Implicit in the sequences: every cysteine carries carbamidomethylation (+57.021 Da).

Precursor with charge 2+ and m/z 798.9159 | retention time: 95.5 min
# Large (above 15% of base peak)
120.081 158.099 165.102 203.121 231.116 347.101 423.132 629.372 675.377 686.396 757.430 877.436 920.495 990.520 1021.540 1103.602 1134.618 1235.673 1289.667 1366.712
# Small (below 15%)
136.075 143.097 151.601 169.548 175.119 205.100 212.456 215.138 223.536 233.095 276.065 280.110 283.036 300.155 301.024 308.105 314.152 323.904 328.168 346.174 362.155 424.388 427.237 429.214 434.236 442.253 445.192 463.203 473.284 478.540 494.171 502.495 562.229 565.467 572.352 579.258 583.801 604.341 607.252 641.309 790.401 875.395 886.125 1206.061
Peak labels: y_1 = 175.119, y_4 = 473.284, y_5 = 572.352, y_6 = 629.372, y_7 = 757.430, y_8 = 920.495, y_9 = 1021.540, y_10 = 1134.618, y_11 = 1235.673, y_12 = 1366.712, b_2 = 231.116, b_3 = 362.155, b_4 = 463.203, b_4-H2O = 445.192, a_2 = 203.121, p-NH3²⁺ = 790.401, int. MT-CO = 205.100, int. TL = 215.138, int. MT = 233.095, Imm-Y = 136.075
Rank 1: MVMTLTYQGVQAVR - very high, 99%
Mods: none; Formula: C69H117N19O20S2; Calculated mass: 1595.8164 Da; Precursor error: +0.5 ppm; Bonds covered: 10 of 13; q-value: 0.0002; Neutral mass: 1595.817 Da; Order not shown by the fragments: M1-V2, Q11-V13

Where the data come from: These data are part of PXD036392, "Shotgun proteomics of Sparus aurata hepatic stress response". The sample is from Sparus aurata. Experimental condition: material: liver; trial: net handling; time: 45 days. Digestion was done with trypsin. Instrument of acquisition: Q Exactive.